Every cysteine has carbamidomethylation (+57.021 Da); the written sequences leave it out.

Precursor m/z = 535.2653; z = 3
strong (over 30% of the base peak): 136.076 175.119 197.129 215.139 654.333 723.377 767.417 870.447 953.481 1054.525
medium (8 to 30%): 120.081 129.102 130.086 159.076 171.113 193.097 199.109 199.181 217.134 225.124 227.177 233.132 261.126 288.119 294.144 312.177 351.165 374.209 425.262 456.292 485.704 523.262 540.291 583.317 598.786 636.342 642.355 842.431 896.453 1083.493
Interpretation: ELSGYTGELNDLHR 0.90
Modifications: none
Intensity explained: 54%
Measured neutral mass: 1602.774 Da
Order not fixed by the main ion series: E1-Y5
What each peak is: 136.08 = imm Y; 159.08 = int(TG); 175.12 = y1; 215.14 = a2; 225.12 = b2-H2O; 288.12 = int(TGE); 312.18 = y2; 425.26 = y3; 523.26 = y4-NH3; 540.29 = y4; 654.33 = y5; 767.42 = y6; 896.45 = y7; 953.48 = y8; 1054.53 = y9

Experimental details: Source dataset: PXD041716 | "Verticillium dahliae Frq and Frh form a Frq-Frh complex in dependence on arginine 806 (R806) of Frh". The sample material stems from Verticillium dahliae JR2. Conditions of this sample: strain: JR2; material: mycelium; medium: simulated xylem medium; time: 2 days; extract: GFP pull-down eluate. The digestion used trypsin. Tandem mass spectra were obtained on Q Exactive HF. Note that fragments of known charge are reported as if singly charged.